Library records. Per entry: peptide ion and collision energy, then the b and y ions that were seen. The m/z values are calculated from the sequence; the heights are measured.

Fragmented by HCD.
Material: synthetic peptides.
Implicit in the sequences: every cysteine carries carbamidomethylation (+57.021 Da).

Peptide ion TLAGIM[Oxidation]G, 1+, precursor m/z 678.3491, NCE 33
215.1390	26	b2
223.0747	100	y2
286.1761	13	b3
336.1588	22	y3
343.1976	62	b4
393.1802	10	y4
456.2816	15	b5
464.2173	18	y5

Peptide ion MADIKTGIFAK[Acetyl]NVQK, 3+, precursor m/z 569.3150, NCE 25
147.1128	8	y1
203.0849	17	b2
275.1714	4	y2
318.1118	7	b3
365.2163	7	y6++
415.7257	1	b8++
431.1959	2	b4
438.7505	22	y7++
488.2827	11	y4
489.2599	1	b9++
609.8312	1	b11++
638.3746	15	y11++
658.3882	21	y5
666.8527	4	b12++
694.9166	26	y12++
716.3868	6	b13++
717.3600	5	b7
729.4254	30	y6
752.4301	84	y13++
780.4161	5	b14++
787.9487	100	y14++
830.4440	19	b8
876.4938	20	y7
977.5125	6	b9
989.5778	1	y8
1046.5994	4	y9
1048.5496	2	b10
1147.6470	6	y10

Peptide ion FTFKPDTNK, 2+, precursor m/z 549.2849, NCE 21
147.1128	20	y1
249.1234	48	b2
362.2034	74	y3
425.2269	66	y7++
475.7507	41	y8++
524.2867	17	b4
574.2831	100	y5
702.3781	28	y6
736.3665	54	b6
837.4141	5	b7
849.4465	63	y7
951.4570	27	b8

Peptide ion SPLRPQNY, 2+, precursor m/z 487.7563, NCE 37
182.0812	46	y1
185.0921	42	b2
227.6423	2	b4++
276.1686	1	b5++
296.1241	12	y2
298.1761	9	b3
340.1979	6	b6++
397.2194	3	b7++
424.1827	3	y3
444.2403	10	y7++
454.2773	61	b4
521.2354	23	y4
551.3300	6	b5
677.3365	52	y5
679.3886	50	b6
790.4206	100	y6
793.4315	34	b7
887.4734	19	y7

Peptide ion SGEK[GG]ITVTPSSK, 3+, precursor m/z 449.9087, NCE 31
145.0608	11	b2
147.1128	4	y1
209.6185	12	y4++
234.1448	15	y2
258.6243	3	b4++
260.1423	6	y5++
274.1034	6	b3
315.1663	2	b5++
321.1768	17	y3
360.2003	2	y7++
365.6901	5	b6++
418.2296	100	y4
465.7482	2	b8++
516.2413	22	b4
519.2773	62	y5
537.8113	1	y9++
618.3457	31	y6
629.3253	20	b5
719.3934	28	y7
730.3730	17	b6
829.4414	7	b7
832.4775	2	y8

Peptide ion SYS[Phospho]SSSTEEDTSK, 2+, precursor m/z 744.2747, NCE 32
147.1128	16	y1
234.1448	26	y2
251.1026	5	b2
335.1925	41	y3
418.1010	17	b3
450.2195	30	y4
579.2620	28	y5
708.3046	29	y6
809.3523	43	y7
896.3843	75	y8
983.4164	100	y9
1070.4484	83	y10

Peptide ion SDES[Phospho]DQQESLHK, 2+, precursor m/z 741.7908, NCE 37
147.1128	38	y1
203.0663	53	b2
284.1717	100	y2
332.1089	10	b3
397.2558	12	y3
484.2878	43	y4
613.3304	32	y5
741.3890	27	y6
869.4476	19	y7
984.4745	10	y8

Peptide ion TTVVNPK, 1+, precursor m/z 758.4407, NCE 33
147.1128	14	y1
203.1026	21	b2
244.1656	100	y2
302.1711	52	b3
358.2085	72	y3
401.2395	33	b4
457.2769	30	y4
515.2824	15	b5
556.3453	9	y5
612.3351	3	b6
657.3930	2	y6

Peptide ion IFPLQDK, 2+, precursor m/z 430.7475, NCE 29
147.1128	2	y1
261.1598	13	b2
262.1397	2	y2
300.6712	38	y5++
374.2054	4	y6++
390.1983	11	y3
503.2824	11	y4
600.3351	100	y5
747.4036	8	y6

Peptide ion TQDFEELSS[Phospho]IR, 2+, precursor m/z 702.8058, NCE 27
175.1190	25	y1
230.1135	83	b2
288.2030	17	y2
345.1405	54	b3
455.2014	10	y3
492.2089	13	b4
542.2334	19	y4
621.2515	10	b5
655.3174	20	y5
784.3600	21	y6
863.3781	8	b7
913.4026	24	y7
1060.4711	35	y8
1175.4980	100	y9

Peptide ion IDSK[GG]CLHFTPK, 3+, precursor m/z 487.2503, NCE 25
147.1128	2	y1
229.1183	18	b2
244.1656	14	y2
315.1739	1	y5++
345.2133	4	y3
451.7313	2	y7++
492.2816	5	y4
572.8002	6	y8++
608.7926	3	b9++
616.3162	60	y9++
629.3406	6	y5
657.3190	2	b10++
673.8297	100	y10++
718.3188	2	b5
742.4246	1	y6
902.4553	6	y7
968.4619	1	b7

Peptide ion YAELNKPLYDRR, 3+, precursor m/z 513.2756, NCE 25
166.1137	12	y2++
175.1190	2	y1
235.1077	27	b2
331.2201	6	y2
364.1503	9	b3
410.2272	4	y6++
474.2747	5	y7++
477.2344	2	b4
531.2961	25	y8++
587.8382	37	y9++
652.3595	100	y10++
687.8781	55	y11++
1207.5994	2	b10

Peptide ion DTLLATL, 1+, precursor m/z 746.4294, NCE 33
217.0819	28	b2
233.1496	17	y2
304.1867	3	y3
330.1660	100	b3
443.2500	41	b4
514.2871	13	b5
615.3348	4	b6